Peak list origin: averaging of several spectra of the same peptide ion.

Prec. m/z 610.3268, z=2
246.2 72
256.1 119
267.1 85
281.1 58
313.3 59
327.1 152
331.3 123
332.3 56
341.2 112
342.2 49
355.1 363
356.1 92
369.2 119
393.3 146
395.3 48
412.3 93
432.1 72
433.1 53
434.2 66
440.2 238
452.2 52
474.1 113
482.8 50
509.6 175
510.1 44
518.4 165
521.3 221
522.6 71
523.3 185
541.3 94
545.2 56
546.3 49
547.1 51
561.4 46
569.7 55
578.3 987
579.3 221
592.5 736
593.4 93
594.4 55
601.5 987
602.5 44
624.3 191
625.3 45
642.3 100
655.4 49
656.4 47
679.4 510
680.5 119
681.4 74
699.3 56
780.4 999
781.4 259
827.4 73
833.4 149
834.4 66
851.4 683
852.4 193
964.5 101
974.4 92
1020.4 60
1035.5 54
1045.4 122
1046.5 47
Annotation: 246.2 (y2+) | 256.1 (b3+) | 341.2 (a4+) | 369.2 (b4+) | 393.3 (y3+) | 412.3 (a5+) | 440.2 (b5+) | 482.8 (y9++) | 518.4 (y10++) | 521.3 (y4+) | 523.3 (b6-H2O+) | 541.3 (b6+) | 561.4 (y5-NH3+) | 578.3 (y5+) | 579.3 (y5+ isotope) | 601.5 (precursor-H2O++) | 624.3 (b7-H2O+) | 625.3 (b7-H2O+ isotope) | 642.3 (b7+) | 679.4 (y6+) | 680.5 (y6+ isotope) | 699.3 (b8+) | 780.4 (y7+) | 781.4 (y7+ isotope) | 827.4 (b9+) | 833.4 (y8-H2O+) | 851.4 (y8+) | 852.4 (y8+ isotope) | 964.5 (y9+) | 974.4 (b10+) | 1035.5 (y10+) | 1045.4 (b11+) | 1046.5 (b11+ isotope)
Match: IAALATTGQM(+15.99)AR
Conf.: 0.99
Formula: C50H90N16O17S
Intensity explained: 71%
Bonds covered: 10 of 11
From protein: Vitellogenin-1 (VTG1, P87498)
Species: Gallus gallus
Order not fixed by the main ion series: I1-A2

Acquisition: Sample source (organism): Gallus gallus. The fragments were produced by CID. Fragment tolerance: 0.5 m/z.